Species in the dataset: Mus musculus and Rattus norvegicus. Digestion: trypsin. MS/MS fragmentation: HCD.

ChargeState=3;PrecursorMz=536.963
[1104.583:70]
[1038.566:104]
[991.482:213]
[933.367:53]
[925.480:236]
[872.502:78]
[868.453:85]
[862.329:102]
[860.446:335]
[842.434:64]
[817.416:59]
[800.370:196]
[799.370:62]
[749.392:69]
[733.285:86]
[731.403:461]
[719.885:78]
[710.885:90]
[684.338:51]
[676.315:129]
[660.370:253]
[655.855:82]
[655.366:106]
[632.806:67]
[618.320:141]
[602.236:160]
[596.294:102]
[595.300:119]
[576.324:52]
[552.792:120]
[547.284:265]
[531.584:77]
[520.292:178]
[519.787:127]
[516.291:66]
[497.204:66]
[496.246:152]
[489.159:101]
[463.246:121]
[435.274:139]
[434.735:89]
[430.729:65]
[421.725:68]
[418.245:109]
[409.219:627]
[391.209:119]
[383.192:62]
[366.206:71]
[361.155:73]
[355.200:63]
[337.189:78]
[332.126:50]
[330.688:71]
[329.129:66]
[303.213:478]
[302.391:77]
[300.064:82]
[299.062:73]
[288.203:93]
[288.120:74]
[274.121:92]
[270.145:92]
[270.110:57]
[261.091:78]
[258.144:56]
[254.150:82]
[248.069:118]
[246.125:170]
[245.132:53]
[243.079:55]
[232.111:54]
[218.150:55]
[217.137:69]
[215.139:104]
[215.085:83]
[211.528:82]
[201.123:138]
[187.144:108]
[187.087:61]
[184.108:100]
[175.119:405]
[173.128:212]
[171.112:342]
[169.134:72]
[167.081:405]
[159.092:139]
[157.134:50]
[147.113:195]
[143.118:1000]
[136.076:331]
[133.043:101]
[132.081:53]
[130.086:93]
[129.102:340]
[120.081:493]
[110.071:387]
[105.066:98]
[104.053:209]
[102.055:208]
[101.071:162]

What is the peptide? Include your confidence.
GLEGTILGHLSQQQK
How sure: 0.99

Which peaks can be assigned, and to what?
101.071 [imm(Q)] | 102.055 [imm(E)] | 110.071 [imm(H)] | 129.102 [y1-H2O] | 130.086 [y1-NH3] | 143.118 [a2] | 147.113 [y1] | 171.112 [b2] | 258.144 [y2-NH3] | 270.110 [int. EGT-H2O] | 288.120 [int. EGT] | 366.206 [y6^2] | 434.735 [y7^2] | 463.246 [y8^2] | 519.787 [y9^2] | 576.324 [y10^2] | 618.320 [y5] | 655.366 [y12^2] | 710.885 [y13-H2O^2] | 719.885 [y13^2] | 731.403 [y6] | 925.480 [y8] | 1038.566 [y9]

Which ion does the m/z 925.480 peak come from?
m/z 925.480 = y8; the last 8 residues (GHLSQQQK), charge 1+.

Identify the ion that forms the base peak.
m/z 143.118 is a2: the first 2 residues (GL), charge 1+, minus CO.